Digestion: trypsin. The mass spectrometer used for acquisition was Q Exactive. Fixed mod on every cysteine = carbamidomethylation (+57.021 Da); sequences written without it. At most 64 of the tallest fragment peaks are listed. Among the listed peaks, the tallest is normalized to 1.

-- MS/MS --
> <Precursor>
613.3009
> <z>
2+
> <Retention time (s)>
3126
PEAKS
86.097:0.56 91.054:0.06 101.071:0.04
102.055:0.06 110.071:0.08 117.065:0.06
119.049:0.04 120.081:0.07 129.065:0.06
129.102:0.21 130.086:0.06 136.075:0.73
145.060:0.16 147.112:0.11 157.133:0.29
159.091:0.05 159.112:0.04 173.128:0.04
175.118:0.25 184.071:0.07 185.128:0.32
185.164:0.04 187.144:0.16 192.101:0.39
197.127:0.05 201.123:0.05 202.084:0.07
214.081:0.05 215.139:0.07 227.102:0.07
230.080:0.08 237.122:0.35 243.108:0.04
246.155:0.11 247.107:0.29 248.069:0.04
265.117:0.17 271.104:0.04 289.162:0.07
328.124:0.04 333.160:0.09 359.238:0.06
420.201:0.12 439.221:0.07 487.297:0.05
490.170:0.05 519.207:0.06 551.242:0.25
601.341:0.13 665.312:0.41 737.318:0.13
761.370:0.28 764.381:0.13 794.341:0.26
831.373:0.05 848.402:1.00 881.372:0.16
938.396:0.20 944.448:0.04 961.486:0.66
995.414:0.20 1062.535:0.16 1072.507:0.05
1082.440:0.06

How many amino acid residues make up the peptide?
10 residues in total.

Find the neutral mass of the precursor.
The value is 1224.587 Da, the product of (m/z − 1.00728) and 2.

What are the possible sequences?
YTLSCNQIAR
Match confidence: 0.99

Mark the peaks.
- 86.10: imm. L/I
- 101.07: imm. Q
- 136.08: imm. Y
- 157.13: internal IA-CO
- 173.13: internal LS-CO
- 175.12: y1
- 185.13: internal IA
- 187.14: internal TL-CO
- 197.13: internal TL-H2O
- 201.12: internal LS
- 215.14: internal TL
- 237.12: a2
- 243.11: internal NQ
- 246.16: y2
- 247.11: b2-H2O
- 248.07: internal SC
- 265.12: b2
- 359.24: y3
- 487.30: y4
- 490.17: internal SCNQ
- 601.34: y5
- 761.37: y6
- 831.37: y7-NH3
- 848.40: y7
- 961.49: y8
- 1062.54: y9